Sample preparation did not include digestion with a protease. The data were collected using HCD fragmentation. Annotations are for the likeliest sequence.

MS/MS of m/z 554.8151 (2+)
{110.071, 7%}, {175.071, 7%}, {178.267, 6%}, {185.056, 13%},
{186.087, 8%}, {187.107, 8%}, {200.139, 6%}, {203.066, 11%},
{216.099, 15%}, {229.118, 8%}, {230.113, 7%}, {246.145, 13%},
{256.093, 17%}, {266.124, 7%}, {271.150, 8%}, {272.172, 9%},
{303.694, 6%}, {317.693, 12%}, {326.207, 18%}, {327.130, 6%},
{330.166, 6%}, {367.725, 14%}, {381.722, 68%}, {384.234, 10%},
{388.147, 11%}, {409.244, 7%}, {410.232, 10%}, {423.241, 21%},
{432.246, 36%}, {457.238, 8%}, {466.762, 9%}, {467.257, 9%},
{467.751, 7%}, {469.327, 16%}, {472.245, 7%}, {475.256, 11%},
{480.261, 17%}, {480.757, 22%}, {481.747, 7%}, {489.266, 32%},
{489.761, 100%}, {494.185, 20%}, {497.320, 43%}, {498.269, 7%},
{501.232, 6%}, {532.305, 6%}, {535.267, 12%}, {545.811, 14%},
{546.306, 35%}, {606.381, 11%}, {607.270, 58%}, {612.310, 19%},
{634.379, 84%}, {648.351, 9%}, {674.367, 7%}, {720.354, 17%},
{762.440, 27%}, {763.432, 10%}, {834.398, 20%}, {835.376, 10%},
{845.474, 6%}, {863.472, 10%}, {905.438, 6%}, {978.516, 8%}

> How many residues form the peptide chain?
It has 9 residues.

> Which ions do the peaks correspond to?
110.071: Imm-H, 216.099: int. TN, 229.118: y2-17, 230.113: int. QT, 246.145: y2, 266.124: int. HQ, 271.150: b2, 317.693: b5^2, 330.166: y3-17, 381.722: b6^2, 384.234: b3, 423.241: b7-18^2, 432.246: b7^2, 457.238: y4-18, 469.327: a4, 475.256: y4, 480.261: b8-18^2, 480.757: b8-17^2, 489.266: b8^2, 497.320: b4, 545.811: parent-18^2, 546.306: parent-17^2, 606.381: a5, 612.310: y5, 634.379: b5, 762.440: b6, 845.474: b7-18

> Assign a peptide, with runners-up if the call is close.
1) NRLIHQTNL 0.99

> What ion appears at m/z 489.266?
The ion at m/z 489.266 is b8^2, corresponding to the first 8 residues (NRLIHQTN), charge 2+.

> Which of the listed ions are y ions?
y2, y4 and y5.

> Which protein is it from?
Programmed cell death protein 10 (PDCD10, Q9BUL8), residues 195 to 203.

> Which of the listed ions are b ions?
b2, b3, b4, b5, b6, b7 and b8.